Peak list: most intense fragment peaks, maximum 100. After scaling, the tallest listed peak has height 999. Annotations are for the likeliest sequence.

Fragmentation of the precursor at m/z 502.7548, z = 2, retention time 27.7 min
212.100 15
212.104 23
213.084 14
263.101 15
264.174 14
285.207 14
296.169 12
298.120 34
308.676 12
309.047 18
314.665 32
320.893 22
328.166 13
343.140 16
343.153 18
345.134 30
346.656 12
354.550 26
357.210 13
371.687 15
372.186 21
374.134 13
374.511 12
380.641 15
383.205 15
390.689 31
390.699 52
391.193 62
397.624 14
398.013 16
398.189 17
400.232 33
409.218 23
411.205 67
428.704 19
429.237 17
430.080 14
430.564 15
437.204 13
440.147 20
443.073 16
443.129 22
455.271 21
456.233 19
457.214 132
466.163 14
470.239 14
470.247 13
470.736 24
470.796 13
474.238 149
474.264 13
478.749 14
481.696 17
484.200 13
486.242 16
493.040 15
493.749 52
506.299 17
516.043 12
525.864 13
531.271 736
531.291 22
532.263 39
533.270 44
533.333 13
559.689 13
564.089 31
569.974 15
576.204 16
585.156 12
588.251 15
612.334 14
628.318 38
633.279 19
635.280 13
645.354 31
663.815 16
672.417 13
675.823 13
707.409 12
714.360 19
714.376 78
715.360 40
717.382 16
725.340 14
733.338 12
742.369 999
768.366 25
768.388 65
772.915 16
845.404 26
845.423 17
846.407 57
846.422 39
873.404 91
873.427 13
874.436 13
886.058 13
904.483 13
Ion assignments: 474.24: y4; 400.23: b4; 531.27: b5; 628.32: b6; 314.67: b6²⁺; 742.37: b7; 371.69: b7²⁺; 873.40: b8; 437.20: b8²⁺; 457.21: y4-NH3; 588.25: y5-NH3; 296.17: b3-NH3; 383.21: b4-NH3; 725.34: b7-NH3; 285.21: a3; 714.38: a7; 493.75: parent-H2O²⁺; 212.10: int PN
Proposed sequence: RGVSMPNML - 0.98
Share of listed intensity explained: 59%
Backbone bonds with an ion: 5 of 8
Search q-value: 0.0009
Source protein: Actin-binding LIM protein 1 (Ablim1, Q8K4G5)
Location: 786-794
Species: Mus musculus

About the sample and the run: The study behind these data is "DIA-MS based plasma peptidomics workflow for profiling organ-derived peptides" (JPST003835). The sample comes from Mus musculus. Recorded for this sample: material: plasma; extract: endogenous peptide extract. Protease digestion: not performed. For these measurements the instrument was timsTOF HT.